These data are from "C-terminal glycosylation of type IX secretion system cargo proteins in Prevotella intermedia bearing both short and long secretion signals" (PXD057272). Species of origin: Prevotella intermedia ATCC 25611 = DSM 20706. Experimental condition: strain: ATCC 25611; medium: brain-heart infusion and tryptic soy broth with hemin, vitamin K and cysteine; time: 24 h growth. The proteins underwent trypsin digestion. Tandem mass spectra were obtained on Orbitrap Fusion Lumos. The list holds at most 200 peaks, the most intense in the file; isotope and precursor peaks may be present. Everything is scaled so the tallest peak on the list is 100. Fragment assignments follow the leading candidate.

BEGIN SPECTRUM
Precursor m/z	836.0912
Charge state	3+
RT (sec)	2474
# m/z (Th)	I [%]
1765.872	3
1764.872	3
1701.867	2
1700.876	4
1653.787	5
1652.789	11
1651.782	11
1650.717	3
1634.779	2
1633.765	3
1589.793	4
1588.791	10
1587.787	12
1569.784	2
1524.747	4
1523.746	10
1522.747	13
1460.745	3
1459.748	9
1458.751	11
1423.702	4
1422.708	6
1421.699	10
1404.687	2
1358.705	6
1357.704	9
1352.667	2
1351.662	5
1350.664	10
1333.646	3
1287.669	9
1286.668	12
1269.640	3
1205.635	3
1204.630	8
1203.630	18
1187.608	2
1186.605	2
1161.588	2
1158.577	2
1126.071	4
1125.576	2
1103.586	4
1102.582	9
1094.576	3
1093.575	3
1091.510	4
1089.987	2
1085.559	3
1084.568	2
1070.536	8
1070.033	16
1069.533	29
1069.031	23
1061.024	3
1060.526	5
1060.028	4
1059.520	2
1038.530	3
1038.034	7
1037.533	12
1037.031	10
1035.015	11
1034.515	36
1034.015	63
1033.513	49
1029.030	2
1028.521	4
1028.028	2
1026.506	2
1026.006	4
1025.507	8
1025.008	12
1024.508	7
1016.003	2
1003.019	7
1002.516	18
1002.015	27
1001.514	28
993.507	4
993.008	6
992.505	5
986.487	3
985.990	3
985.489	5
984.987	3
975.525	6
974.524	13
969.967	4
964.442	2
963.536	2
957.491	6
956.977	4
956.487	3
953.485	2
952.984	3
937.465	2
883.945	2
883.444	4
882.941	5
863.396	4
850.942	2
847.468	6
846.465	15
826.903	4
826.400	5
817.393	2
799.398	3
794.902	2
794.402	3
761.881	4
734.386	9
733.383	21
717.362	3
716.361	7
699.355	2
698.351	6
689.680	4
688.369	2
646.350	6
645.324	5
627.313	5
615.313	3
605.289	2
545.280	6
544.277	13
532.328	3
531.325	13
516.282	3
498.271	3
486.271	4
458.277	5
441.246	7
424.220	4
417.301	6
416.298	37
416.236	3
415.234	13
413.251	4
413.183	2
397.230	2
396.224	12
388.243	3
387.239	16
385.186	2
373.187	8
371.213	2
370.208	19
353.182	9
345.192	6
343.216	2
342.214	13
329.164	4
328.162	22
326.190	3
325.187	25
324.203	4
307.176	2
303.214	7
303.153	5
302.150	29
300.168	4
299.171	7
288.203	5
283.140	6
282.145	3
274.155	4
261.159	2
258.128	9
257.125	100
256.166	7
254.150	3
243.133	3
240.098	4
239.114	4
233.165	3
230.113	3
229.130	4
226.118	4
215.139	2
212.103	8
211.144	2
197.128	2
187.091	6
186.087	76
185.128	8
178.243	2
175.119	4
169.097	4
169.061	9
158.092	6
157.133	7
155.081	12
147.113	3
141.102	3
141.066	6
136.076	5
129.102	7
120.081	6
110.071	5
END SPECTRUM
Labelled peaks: [(147.113, "y1 +K"), (303.214, "y2 +R"), (416.298, "y3 +I"), (531.325, "y4 +D"), (646.350, "y5 +D"), (733.383, "y6 +S"), (846.465, "y7 +L"), (974.524, "y8 +Q"), (1102.582, "y9 +Q"), (1203.630, "y10 +T"), (1350.664, "y11 +M[Oxidation]"), (1421.699, "y12 +A"), (1522.747, "y13 +T"), (761.881, "y13²⁺"), (1651.782, "y14 +E"), (826.400, "y14²⁺"), (1764.872, "y15 +I"), (882.941, "y15²⁺"), (956.487, "y16²⁺ +F"), (984.987, "y17²⁺ +G"), (1033.513, "y18²⁺ +P"), (1069.031, "y19²⁺ +A"), (1125.576, "y20²⁺ +I"), (186.087, "b2 +AN"), (257.125, "b3 +A"), (370.208, "b4 +I"), (441.246, "b5 +A"), (1085.559, "b11"), (1404.687, "b14 +AM[Oxidation]T"), (129.102, "y1-H2O"), (716.361, "y6-NH3"), (957.491, "y8-NH3"), (1084.568, "y9-H2O"), (1186.605, "y10-NH3"), (1286.668, "y11-CH4SO"), (1333.646, "y11-NH3"), (1357.704, "y12-CH4SO"), (1458.751, "y13-CH4SO"), (1587.787, "y14-CH4SO"), (1633.765, "y14-H2O"), (794.402, "y14-CH4SO²⁺"), (817.393, "y14-H2O²⁺"), (1700.876, "y15-CH4SO"), (850.942, "y15-CH4SO²⁺"), (952.984, "y17-CH4SO²⁺"), (1001.514, "y18-CH4SO²⁺"), (1024.508, "y18-H2O²⁺"), (1025.008, "y18-NH3²⁺"), (1037.031, "y19-CH4SO²⁺"), (1060.028, "y19-H2O²⁺"), (1093.575, "y20-CH4SO²⁺"), (169.061, "b2-NH3"), (239.114, "b3-H2O"), (240.098, "b3-NH3"), (353.182, "b4-NH3"), (424.220, "b5-NH3"), (158.092, "a2"), (229.130, "a3"), (342.214, "a4"), (413.251, "a5"), (141.102, "AP-CO internal"), (155.081, "PG internal"), (157.133, "AI-CO internal"), (169.097, "AP internal"), (185.128, "AI internal"), (212.103, "TQ-H2O internal"), (215.139, "IE-CO internal"), (226.118, "APG internal"), (230.113, "TQ internal"), (233.165, "FI-CO internal"), (243.133, "IE internal"), (256.166, "AIA internal"), (261.159, "FI internal"), (299.171, "NAI internal"), (302.150, "PGF internal"), (373.187, "APGF internal"), (415.234, "PGFI internal"), (544.277, "PGFIE internal"), (645.324, "PGFIET internal"), (120.081, "Imm-F"), (187.091, "b2 13C"), (258.128, "b3 13C"), (303.153, "PGF internal 13C"), (343.216, "a4 13C"), (371.213, "b4 13C"), (416.236, "PGFI internal 13C"), (417.301, "y3 13C"), (532.328, "y4 13C"), (545.280, "PGFIE internal 13C"), (717.362, "y6-NH3 13C"), (734.386, "y6 13C"), (794.902, "y14-CH4SO²⁺ 13C"), (826.903, "y14²⁺ 13C"), (847.468, "y7 13C"), (883.444, "y15²⁺ 13C"), (883.945, "y15²⁺ 13C2"), (953.485, "y17-CH4SO²⁺ 13C"), (975.525, "y8 13C"), (985.489, "y17²⁺ 13C"), (985.990, "y17²⁺ 13C2"), (986.487, "y17²⁺ 13C3"), (1002.015, "y18-CH4SO²⁺ 13C"), (1002.516, "y18-CH4SO²⁺ 13C2"), (1003.019, "y18-CH4SO²⁺ 13C3"), (1025.507, "y18-NH3²⁺ 13C"), (1026.006, "y18-NH3²⁺ 13C2"), (1026.506, "y18-NH3²⁺ 13C3"), (1034.015, "y18²⁺ 13C"), (1034.515, "y18²⁺ 13C2"), (1035.015, "y18²⁺ 13C3"), (1037.533, "y19-CH4SO²⁺ 13C"), (1038.034, "y19-CH4SO²⁺ 13C2"), (1038.530, "y19-CH4SO²⁺ 13C3"), (1060.526, "y19-H2O²⁺ 13C"), (1061.024, "y19-H2O²⁺ 13C2"), (1069.533, "y19²⁺ 13C"), (1070.033, "y19²⁺ 13C2"), (1070.536, "y19²⁺ 13C3"), (1103.586, "y9 13C"), (1126.071, "y20²⁺ 13C"), (1187.608, "y10-NH3 13C"), (1204.630, "y10 13C"), (1205.635, "y10 13C2"), (1287.669, "y11-CH4SO 13C"), (1351.662, "y11 13C"), (1352.667, "y11 13C2"), (1358.705, "y12-CH4SO 13C"), (1422.708, "y12 13C"), (1423.702, "y12 13C2"), (1459.748, "y13-CH4SO 13C"), (1460.745, "y13-CH4SO 13C2"), (1523.746, "y13 13C"), (1524.747, "y13 13C2"), (1588.791, "y14-CH4SO 13C"), (1589.793, "y14-CH4SO 13C2"), (1634.779, "y14-H2O 13C"), (1652.789, "y14 13C"), (1653.787, "y14 13C2"), (1701.867, "y15-CH4SO 13C"), (1765.872, "y15 13C")]
Rank 1: ANAIAPGFIETAM[Oxidation]TQQLSDDIRK, 99%
Modified residues: oxidation on M13
Error: -0.6 ppm
Intensity explained: 83%
Cleavages seen: 21 of 22
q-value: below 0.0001
From protein: 3-oxoacyl-[acyl-carrier-protein] reductase (fabG, A0A0H5BA35)
Species: Prevotella intermedia
Observed mass: 2505.252 Da
Residues whose order the peaks leave open: A1-N2